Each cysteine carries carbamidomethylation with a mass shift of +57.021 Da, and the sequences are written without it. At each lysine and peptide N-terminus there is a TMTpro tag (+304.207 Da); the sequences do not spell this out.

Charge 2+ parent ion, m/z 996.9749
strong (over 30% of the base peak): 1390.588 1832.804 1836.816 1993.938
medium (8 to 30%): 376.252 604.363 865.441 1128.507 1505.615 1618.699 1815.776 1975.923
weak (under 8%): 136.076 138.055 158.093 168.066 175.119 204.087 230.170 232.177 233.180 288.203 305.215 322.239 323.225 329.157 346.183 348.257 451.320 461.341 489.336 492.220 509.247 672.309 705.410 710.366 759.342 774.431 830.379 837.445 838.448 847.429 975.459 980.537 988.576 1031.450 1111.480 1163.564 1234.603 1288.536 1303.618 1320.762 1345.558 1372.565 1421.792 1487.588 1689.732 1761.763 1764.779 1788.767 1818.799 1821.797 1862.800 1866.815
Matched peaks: [(175.119, "y1 +R"), (346.183, "y3 +GN"), (509.247, "y4 +Y"), (672.309, "y5 +Y"), (759.342, "y6 +S"), (830.379, "y7 +A"), (1031.450, "y9 +SN"), (1128.507, "y10 +P"), (1288.536, "y11 +C"), (376.252, "b1 +A"), (489.336, "b2 +I"), (604.363, "b3 +D"), (705.410, "b4 +T"), (865.441, "b5 +C"), (1163.564, "b8 +PSN"), (1234.603, "b9 +A"), (158.093, "y1-NH3"), (329.157, "y3-NH3"), (492.220, "y4-NH3"), (1111.480, "y10-NH3"), (1372.565, "y12-NH3"), (1487.588, "y13-NH3"), (847.429, "b5-H2O"), (1303.618, "b10-H2O"), (348.257, "a1"), (461.341, "a2"), (837.445, "a5"), (136.076, "imm. Y"), (305.215, "intact tag"), (838.448, "a5 isotope")]
Rank 1: AIDTCPSNASYYGNR, probability 99%
PTMs: only the fixed ones
Precursor mass error: +1.0 ppm
Intensity explained: 29%
Backbone bonds with an ion: 12 of 14
Source protein: DnaJ homolog subfamily C member 7 (DNAJC7, A0A9F2QC32)
Position in protein: 67-81
Organism: Python bivittatus
Observed mass: 1991.935 Da
Residues the ladder does not order: S7-N8, G13-N14

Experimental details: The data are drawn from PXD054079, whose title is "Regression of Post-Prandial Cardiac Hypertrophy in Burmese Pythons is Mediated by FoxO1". Sample organism: Python bivittatus. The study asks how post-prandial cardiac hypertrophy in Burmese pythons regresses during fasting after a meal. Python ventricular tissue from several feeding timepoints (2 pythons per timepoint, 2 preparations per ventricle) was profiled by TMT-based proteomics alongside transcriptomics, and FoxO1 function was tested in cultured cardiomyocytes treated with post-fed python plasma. Conditions of this sample: material: heart ventricle tissue; mixed: pooled feeding timepoints (TMT multiplex). Proteins were cut into peptides with trypsin. Note that the instrument was Q Exactive HF-X. Peaks come from MaxQuant's processed lists, in which most multiply charged fragments are given as 1+.